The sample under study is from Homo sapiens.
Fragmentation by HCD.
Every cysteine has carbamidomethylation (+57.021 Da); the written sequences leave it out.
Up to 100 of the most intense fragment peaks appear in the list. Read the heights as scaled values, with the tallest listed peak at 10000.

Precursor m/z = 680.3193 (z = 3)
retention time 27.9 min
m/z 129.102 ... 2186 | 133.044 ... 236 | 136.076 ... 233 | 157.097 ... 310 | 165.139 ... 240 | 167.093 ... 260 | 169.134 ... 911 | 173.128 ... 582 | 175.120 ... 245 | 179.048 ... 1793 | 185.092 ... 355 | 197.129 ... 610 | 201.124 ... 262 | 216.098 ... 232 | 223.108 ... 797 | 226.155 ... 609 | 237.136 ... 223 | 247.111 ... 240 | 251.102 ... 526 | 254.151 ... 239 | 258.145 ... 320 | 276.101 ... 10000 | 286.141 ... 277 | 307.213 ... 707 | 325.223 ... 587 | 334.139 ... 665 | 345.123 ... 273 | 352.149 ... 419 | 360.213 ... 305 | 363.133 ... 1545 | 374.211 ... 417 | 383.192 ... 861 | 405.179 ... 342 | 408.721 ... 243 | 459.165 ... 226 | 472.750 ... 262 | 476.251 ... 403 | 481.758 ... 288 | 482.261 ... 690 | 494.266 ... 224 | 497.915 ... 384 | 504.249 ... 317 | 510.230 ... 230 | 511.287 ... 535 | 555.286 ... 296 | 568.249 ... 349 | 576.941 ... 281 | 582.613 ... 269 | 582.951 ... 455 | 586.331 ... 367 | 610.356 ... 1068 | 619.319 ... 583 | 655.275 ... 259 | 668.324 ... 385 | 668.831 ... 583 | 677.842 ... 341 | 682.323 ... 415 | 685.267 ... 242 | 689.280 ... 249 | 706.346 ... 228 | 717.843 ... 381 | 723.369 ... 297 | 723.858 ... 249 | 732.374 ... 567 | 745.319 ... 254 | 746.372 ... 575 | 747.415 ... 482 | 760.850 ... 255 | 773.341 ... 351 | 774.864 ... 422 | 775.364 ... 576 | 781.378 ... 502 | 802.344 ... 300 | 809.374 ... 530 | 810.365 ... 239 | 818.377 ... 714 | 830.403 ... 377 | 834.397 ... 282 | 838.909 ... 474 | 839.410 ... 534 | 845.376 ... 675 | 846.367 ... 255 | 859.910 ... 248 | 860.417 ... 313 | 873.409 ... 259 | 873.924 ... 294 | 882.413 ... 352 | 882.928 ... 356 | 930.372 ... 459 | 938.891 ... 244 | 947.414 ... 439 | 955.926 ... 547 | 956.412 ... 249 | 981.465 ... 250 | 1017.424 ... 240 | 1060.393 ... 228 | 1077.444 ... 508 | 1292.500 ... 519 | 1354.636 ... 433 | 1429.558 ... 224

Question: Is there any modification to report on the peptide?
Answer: No modifications to list.

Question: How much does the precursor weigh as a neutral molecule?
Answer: Computed: 2037.936 Da. Method: (m/z − 1.00728) × 3.

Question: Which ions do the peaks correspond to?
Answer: 179.048 is y1, 276.101 is y2, 363.133 is y3, 685.267 is y6, 930.372 is y9, 1077.444 is y10, 955.926 is y18++, 226.155 is b2, 325.223 is b3, 511.287 is b5, 610.356 is b6, 747.415 is b7, 374.211 is b7++, 481.758 is b9++, 555.286 is b10++, 677.842 is b13++, 746.372 is b14++, 838.909 is b16++, 345.123 is y3-H2O, 459.165 is y4-H2O, 947.414 is y18-NH3++, 307.213 is b3-H2O, 408.721 is b8-H2O++, 472.750 is b9-H2O++, 668.831 is b13-H2O++, 830.403 is b16-NH3++, 129.102 is internal VG-CO, 157.097 is internal VG, 169.134 is internal PV-CO, 185.092 is internal SP, 197.129 is internal PV, 216.098 is internal SQ, 237.136 is internal VH, 254.151 is internal PVG, 286.141 is internal VGE, 383.192 is internal PVGE, 482.261 is internal PVGEV, 619.319 is internal PVGEVH, 133.044 is immonium C(cam), 839.410 is b16++ M+1

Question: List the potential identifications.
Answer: KPVGEVHSQFSTGHANSPC
Probability correct: 99%

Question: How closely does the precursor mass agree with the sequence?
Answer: Theoretical m/z = 680.3182, thus error = +1.7 ppm.

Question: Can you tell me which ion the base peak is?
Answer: m/z 276.101 is labelled y2, which refers to the last 2 residues (PC), charge 1+.

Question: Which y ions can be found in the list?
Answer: y1, y2, y3, y6, y9, y10 and y18.